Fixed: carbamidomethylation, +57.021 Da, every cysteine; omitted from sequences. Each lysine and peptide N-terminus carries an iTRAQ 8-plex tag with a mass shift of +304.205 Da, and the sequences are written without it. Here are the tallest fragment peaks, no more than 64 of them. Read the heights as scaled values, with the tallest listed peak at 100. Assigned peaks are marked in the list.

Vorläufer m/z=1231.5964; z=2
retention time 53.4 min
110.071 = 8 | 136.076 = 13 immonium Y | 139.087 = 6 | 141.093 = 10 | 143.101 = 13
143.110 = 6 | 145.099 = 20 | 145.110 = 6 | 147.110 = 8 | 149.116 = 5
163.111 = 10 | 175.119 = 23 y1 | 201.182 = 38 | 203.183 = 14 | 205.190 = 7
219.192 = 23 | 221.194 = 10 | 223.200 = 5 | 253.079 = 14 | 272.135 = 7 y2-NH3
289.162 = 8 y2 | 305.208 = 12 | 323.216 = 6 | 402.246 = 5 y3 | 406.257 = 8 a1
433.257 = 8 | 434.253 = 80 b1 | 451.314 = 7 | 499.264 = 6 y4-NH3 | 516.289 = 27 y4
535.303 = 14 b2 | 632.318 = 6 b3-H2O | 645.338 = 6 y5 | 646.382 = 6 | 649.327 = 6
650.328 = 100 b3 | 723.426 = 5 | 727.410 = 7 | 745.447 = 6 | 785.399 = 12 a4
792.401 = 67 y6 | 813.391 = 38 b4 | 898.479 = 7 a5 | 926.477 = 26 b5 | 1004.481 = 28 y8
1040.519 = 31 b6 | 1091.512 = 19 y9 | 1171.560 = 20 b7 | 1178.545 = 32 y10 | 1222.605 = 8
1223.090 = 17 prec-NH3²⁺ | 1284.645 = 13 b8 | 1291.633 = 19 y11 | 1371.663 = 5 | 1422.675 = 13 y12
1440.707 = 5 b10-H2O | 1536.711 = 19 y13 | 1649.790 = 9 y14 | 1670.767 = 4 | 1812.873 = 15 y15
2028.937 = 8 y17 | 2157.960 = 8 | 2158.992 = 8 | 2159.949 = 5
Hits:
1) ETDYLNMLSSPDFENLNR (firm)
Mods: only the fixed ones
Elemental formula: C99[13C]7H164N27[15N]O37S
Monoisotopic mass: 2461.1738 Da
Explained intensity: 70%
Bonds covered: 16 of 17
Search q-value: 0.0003
Order not fixed by the main ion series: P11-D12

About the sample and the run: Sample origin: Penaeus vannamei. Protease used: trypsin. Instrument = Q Exactive HF.